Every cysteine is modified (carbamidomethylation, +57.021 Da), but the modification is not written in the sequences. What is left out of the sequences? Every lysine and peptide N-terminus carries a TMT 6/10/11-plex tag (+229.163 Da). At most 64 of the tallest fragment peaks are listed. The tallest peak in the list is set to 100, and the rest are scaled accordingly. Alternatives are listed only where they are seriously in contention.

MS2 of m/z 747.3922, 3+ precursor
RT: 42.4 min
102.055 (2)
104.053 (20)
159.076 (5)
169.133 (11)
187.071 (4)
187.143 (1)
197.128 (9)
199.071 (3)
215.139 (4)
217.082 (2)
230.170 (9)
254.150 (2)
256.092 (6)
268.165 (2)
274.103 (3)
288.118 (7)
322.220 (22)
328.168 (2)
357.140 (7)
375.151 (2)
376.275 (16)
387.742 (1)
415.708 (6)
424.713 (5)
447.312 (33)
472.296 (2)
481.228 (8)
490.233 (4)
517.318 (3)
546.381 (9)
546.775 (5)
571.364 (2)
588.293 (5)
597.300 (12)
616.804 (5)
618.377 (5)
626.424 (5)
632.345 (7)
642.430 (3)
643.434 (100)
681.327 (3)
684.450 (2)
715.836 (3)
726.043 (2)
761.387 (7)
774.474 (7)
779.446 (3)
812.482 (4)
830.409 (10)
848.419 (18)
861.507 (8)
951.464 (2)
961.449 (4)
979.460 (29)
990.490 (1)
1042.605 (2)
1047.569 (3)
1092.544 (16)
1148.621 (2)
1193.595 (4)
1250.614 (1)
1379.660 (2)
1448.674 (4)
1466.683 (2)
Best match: SSLDESMLTGESMPVAK
Confidence in the match: 99%
Modifications: only the fixed ones | Elemental formula: C89[13C]8H164N20[15N]2O33S2 | Calculated monoisotopic mass: 2239.1482 Da | Matched intensity: 81% | Backbone bonds with an ion: 14 of 16 | Observed mass: 2239.155 Da | Order not fixed by the main ion series: S1-L3
Assigned peaks:
102.055 (2) <imm. E>
104.053 (20) <imm. M>
159.076 (5) <internal TG>
169.133 (11) <internal PV-CO>
187.071 (4) <internal GE>
187.143 (1) <internal LT-CO>
197.128 (9) <internal PV>
199.071 (3) <internal ES-H2O>
215.139 (4) <internal LT>
217.082 (2) <internal ES>
230.170 (9) <cleaved tag>
254.150 (2) <?>
256.092 (6) <internal GES-H2O>
268.165 (2) <internal PVA>
274.103 (3) <internal GES>
288.118 (7) <internal TGE>
322.220 (22) <y4++>
328.168 (2) <internal MPV>
357.140 (7) <?>
375.151 (2) <internal TGES>
376.275 (16) <y1>
387.742 (1) <y5++>
415.708 (6) <?>
424.713 (5) <?>
447.312 (33) <y2>
472.296 (2) <?>
481.228 (8) <?>
490.233 (4) <?>
517.318 (3) <b3>
546.381 (9) <y3>
546.775 (5) <?>
571.364 (2) <?>
588.293 (5) <?>
597.300 (12) <?>
616.804 (5) <?>
618.377 (5) <?>
626.424 (5) <?>
632.345 (7) <b4>
642.430 (3) <?>
643.434 (100) <y4>
681.327 (3) <?>
684.450 (2) <?>
715.836 (3) <?>
726.043 (2) <?>
761.387 (7) <b5>
774.474 (7) <y5>
779.446 (3) <?>
812.482 (4) <?>
830.409 (10) <b6-H2O>
848.419 (18) <b6>
861.507 (8) <y6>
951.464 (2) <a7>
961.449 (4) <b7-H2O>
979.460 (29) <b7>
990.490 (1) <?>
1042.605 (2) <?>
1047.569 (3) <y8>
1092.544 (16) <b8>
1148.621 (2) <y9>
1193.595 (4) <b9>
1250.614 (1) <b10>
1379.660 (2) <b11>
1448.674 (4) <b12-H2O>
1466.683 (2) <b12>

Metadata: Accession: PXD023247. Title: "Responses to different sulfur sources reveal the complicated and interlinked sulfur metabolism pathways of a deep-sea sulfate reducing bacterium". The specimen is from Oceanidesulfovibrio marinus. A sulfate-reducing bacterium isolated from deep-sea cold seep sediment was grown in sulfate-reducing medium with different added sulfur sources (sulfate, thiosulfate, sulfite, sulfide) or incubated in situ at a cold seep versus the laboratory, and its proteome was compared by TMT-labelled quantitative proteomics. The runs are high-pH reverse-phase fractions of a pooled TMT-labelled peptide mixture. Sample details: run type: fraction series; strain: CS1; material: cells. The digestion used trypsin. The peptide ions were fragmented by HCD; the mass spectrometer was Q Exactive Plus.